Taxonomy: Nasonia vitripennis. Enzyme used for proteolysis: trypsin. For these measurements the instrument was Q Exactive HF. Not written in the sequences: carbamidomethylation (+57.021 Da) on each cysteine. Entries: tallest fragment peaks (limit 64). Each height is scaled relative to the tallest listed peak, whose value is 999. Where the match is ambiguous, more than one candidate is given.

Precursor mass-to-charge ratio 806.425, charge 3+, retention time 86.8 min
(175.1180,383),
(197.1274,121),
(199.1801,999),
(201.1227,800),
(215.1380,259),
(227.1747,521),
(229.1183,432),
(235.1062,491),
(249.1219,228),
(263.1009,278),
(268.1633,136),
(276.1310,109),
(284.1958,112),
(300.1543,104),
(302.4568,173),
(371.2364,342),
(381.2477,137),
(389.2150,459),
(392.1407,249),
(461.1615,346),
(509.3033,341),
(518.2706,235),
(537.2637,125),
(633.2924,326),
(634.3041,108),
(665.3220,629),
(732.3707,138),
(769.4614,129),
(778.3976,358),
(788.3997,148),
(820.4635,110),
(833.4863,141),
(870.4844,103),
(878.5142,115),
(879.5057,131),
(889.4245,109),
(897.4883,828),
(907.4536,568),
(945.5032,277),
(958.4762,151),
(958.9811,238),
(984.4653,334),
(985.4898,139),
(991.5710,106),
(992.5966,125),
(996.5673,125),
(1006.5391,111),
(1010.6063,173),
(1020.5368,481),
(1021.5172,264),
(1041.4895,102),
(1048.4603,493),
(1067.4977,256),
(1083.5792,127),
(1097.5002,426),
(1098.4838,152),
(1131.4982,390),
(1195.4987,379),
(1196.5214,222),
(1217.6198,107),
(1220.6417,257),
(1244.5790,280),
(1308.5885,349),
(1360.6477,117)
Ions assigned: 175.1180 y1, 371.2364 y3, 518.2706 y4, 633.2924 y5, 732.3707 y6, 1048.4603 y9, 1195.4987 y10, 1308.5885 y11, 958.4762 y17 2+, 227.1747 b2, 284.1958 b3, 769.4614 b8, 1010.6063 b10, 984.4653 y9-CH4SO, 1131.4982 y10-CH4SO, 985.4898 y18-NH3 2+, 992.5966 b10-H2O, 199.1801 a2, 268.1633 internal PGL, 276.1310 internal GFA, 381.2477 internal PGLL, 389.2150 internal IGFA, 509.3033 internal PGLLQ, 958.9811 y17 2+ iso1
ID: IIGFAPGLLQVIM(ox)SNDVDM(ox)PVR
Reliability: 99%
Modified residues: oxidation on M13 and oxidation on M19 | Chemical formula: C107H177N27O32S2 | Intensity explained: 41% | Backbone bonds with an ion: 13 of 21 | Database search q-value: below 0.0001 | Precursor neutral mass: 2416.253 Da